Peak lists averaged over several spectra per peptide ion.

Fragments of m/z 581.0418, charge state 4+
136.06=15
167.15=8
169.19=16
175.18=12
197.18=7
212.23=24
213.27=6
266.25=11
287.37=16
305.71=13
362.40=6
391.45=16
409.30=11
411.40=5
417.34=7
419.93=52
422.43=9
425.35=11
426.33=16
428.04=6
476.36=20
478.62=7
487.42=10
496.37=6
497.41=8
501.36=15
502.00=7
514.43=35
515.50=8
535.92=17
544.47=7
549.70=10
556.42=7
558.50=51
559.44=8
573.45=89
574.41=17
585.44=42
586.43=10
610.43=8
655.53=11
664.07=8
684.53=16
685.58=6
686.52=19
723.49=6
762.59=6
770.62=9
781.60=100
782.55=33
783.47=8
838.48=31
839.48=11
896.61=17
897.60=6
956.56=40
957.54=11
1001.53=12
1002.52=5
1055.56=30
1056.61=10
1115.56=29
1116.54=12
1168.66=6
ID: RMHANLDYNPNVDPVAPLER
Conf.: 99%
Molecular formula: C100H157N31O31S | Monoisotopic mass: 2320.1382 Da | Explained intensity: 55% | Protein's organism: Zea mays | Order taken from the database: R1-H3, A4-N5, P10-N11, L18-E19
Peak identities:
* 136.06 = imm. Y
* 175.18 = y1
* 305.71 = b5 2+
* 362.40 = b6 2+
* 391.45 = y7 2+
* 417.34 = y3
* 419.93 = b7 2+
* 425.35 = b3
* 497.41 = y4-NH3
* 501.36 = b8 2+
* 514.43 = y4
* 515.50 = y4 iso1
* 558.50 = b9 2+
* 585.44 = y5
* 586.43 = y5 iso1
* 610.43 = b5
* 664.07 = b11 2+
* 684.53 = y6
* 685.58 = y6 iso1
* 723.49 = b6
* 781.60 = y7
* 782.55 = y7 iso1
* 838.48 = b7
* 839.48 = b7 iso1
* 896.61 = y8
* 897.60 = y8 iso1
* 1001.53 = b8
* 1002.52 = b8 iso1
* 1115.56 = b9
* 1116.54 = b9 iso1

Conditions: Material from Zea mays was analysed. Fragmentation method: HCD. Fragment masses are of low resolution, good to about 0.5 m/z.